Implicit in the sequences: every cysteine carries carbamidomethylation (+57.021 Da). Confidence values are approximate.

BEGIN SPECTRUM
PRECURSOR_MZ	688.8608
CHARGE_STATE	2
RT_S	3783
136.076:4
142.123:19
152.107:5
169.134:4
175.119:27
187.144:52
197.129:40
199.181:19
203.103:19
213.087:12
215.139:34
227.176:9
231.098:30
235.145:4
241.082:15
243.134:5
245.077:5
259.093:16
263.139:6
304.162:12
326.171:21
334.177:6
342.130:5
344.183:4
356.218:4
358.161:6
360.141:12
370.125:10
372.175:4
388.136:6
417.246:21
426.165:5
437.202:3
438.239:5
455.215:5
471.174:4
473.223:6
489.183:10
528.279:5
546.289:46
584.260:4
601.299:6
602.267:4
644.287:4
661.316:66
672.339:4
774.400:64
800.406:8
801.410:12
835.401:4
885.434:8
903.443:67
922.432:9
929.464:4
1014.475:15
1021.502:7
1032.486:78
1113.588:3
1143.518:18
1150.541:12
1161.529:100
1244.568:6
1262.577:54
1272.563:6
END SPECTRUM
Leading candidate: LIEVSYAYYQK, good, 90%
PTMs: none; Formula: C66H97N13O19; Error: +3.4 ppm; Intensity explained: 8%; Species: Moorella thermoacetica; Precursor neutral mass: 1375.707 Da
Assigned peaks:
ion	m/z
Imm-Y	136.076
a2	199.181
b2	227.176
b3	356.218
y3	438.239
y4	601.299
y5	672.339
y6	835.401
y7	922.432
y8	1021.502
y9	1150.541
Likely interfering peptide: ITEEELDELER [z=2] - y1 175.119, b2 215.139, y2 304.162, b3 344.183, y3 417.246, b4 473.223, y4 546.289, b5 602.267, y5 661.316, y6 774.400, y7 903.443, y8 1032.486, y9 1161.529, y10 1262.577

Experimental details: Taxonomy: Moorella thermoacetica ATCC 39073. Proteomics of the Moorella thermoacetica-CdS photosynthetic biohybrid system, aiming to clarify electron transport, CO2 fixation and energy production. Sample details: strain: ATCC 39073. The proteins were cleaved with trypsin. The spectra come from Orbitrap Fusion Lumos, and fragmentation was by HCD.